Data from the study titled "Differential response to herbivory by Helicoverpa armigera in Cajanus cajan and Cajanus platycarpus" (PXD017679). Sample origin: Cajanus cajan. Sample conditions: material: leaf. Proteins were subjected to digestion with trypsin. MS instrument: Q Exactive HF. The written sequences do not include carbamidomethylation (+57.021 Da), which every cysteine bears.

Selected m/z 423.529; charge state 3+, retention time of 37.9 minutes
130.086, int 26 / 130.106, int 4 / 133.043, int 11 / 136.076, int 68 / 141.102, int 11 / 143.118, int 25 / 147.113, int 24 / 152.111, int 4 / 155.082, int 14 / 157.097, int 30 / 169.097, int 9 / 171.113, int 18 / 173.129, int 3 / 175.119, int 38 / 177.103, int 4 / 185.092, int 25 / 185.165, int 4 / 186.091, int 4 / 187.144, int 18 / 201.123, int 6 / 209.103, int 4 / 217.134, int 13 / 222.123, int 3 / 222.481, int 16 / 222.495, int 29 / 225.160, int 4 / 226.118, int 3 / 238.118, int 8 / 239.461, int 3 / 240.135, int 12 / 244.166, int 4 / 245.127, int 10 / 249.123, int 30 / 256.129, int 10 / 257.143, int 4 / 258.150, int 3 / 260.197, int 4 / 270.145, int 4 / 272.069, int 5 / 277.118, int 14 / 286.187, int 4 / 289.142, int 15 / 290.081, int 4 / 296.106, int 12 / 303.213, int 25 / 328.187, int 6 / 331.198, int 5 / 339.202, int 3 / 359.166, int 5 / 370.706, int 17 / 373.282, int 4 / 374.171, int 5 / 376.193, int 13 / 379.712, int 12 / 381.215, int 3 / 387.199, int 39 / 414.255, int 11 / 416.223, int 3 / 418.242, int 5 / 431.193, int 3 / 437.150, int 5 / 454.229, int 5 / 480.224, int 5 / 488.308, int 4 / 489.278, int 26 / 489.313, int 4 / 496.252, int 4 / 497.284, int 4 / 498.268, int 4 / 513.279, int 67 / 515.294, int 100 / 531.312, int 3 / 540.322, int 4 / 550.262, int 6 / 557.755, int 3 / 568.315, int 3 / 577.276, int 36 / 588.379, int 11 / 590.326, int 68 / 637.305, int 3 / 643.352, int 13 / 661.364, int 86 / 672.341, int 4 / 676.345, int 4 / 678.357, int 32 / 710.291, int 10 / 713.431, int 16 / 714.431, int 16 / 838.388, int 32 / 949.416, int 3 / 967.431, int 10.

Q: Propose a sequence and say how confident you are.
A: GPFECYPDRK
Posterior probability: 0.99

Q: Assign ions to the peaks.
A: 130.086 -> y(1)-NH3, 133.043 -> C(cam) immonium, 136.076 -> Y immonium, 147.113 -> y(1), 152.111 -> y(2)^2, 155.082 -> b(2), 258.150 -> y(4)^2, 286.187 -> y(2)-NH3, 303.213 -> y(2), 374.171 -> int(PFE), 418.242 -> y(3), 431.193 -> b(4), 437.150 -> int(FEC), 497.284 -> y(4)-H2O, 498.268 -> y(4)-NH3, 515.294 -> y(4), 557.755 -> y(8)^2, 678.357 -> y(5), 838.388 -> y(6), 949.416 -> y(7)-H2O, 967.431 -> y(7)

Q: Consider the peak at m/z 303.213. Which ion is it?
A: The peak at m/z 303.213 is y(2): the last 2 residues (RK), charge 1+.

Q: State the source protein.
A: beta-galactosidase (KK1_029234, A0A151S2J1), residues 969 to 978.